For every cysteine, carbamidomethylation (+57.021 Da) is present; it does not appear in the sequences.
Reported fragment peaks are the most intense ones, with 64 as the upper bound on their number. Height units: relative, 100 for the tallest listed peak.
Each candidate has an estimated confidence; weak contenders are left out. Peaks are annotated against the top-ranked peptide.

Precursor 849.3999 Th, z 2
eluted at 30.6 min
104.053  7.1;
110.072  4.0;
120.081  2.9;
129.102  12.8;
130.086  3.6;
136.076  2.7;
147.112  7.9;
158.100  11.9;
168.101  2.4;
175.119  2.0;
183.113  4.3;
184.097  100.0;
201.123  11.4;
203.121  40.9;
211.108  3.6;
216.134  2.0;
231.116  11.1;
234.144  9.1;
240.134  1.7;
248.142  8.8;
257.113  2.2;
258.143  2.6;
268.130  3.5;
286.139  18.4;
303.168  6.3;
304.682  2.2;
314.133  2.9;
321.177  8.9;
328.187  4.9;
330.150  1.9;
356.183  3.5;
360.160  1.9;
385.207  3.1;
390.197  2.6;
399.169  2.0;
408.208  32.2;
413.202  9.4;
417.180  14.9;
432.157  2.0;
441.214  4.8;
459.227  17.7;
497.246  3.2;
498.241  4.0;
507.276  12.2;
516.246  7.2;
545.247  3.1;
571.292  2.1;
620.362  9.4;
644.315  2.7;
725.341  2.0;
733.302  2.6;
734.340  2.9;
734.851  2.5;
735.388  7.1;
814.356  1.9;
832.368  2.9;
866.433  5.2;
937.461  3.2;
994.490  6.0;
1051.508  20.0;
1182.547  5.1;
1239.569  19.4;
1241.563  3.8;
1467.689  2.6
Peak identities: M immonium 104.053, y1-H2O 129.102, y1-NH3 130.086, y1 147.112, a2 203.121, y2-H2O 216.134, b2 231.116, y2 234.144, internal K(succ)G-CO 258.143, internal K(succ)G 286.139, y3-H2O 303.168, y3 321.177, internal VK(succ) 328.187, internal MDL 360.160, internal VK(succ)G 385.207, y4-H2O 390.197, y4 408.208, internal K(succ)GM 417.180, b3-H2O 441.214, b3 459.227, b4-H2O 498.241, y5 507.276, b4 516.246, y6 620.362, y14-H2O²⁺ 725.341, y14²⁺ 734.340, y7 735.388, b8-H2O 814.356, b8 832.368, y8 866.433, y9 937.461, y10 994.490, y11 1051.508, y12 1182.547, y13 1239.569, y14 1467.689
Match: MVK(succ)GMGGAMDLVSSSK (99%)
Modifications: succinylation on K3
Monoisotopic mass: 1696.7834 Da
Explained intensity: 61%
From protein: Succinyl-CoA:3-ketoacid coenzyme A transferase 1, mitochondrial (Oxct1, Q9D0K2)
Neutral mass: 1696.785 Da

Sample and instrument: The sample derives from Mus musculus. Experimental condition: strain: C57BL/6; material: brain tissue; treatment: sham (saline injection); time: 3 days after surgery; extract: succinyllysine-enriched peptides. Enzyme: trypsin. The spectra come from Q Exactive HF, and fragmentation was by HCD.